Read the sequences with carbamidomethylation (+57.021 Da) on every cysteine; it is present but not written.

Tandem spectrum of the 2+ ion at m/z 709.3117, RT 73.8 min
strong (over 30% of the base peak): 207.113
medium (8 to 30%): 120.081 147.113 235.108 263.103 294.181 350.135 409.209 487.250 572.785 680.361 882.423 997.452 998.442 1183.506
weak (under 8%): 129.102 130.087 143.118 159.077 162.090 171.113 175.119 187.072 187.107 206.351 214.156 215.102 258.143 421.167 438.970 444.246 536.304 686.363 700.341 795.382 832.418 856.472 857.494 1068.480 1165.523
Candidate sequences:
1. SFDAN(+0.98)SDGTLDFK: 0.99
Modifications: deamidation on N5
Molecular formula: C61H88N14O25
Mass error: +3.1 ppm
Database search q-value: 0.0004
Source protein: Recoverin (Rcvrn, P34057)
Location: 72-84
Organism: Mus musculus
Residues the ladder does not order: S1-F2, G8-L10
Peak labels:
120.081 imm(F)
129.102 y1-H2O
130.087 y1-NH3
147.113 y1
159.077 int. GT
187.072 int. DA
207.113 a2
235.108 b2
263.103 int. FD
294.181 y2
350.135 b3
409.209 y3
421.167 b4
680.361 y6
795.382 y7
882.423 y8
997.452 y9
1068.480 y10
1183.506 y11

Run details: Sample from Mus musculus. Enzyme: trypsin. Recorded with HCD fragmentation (instrument: Q Exactive).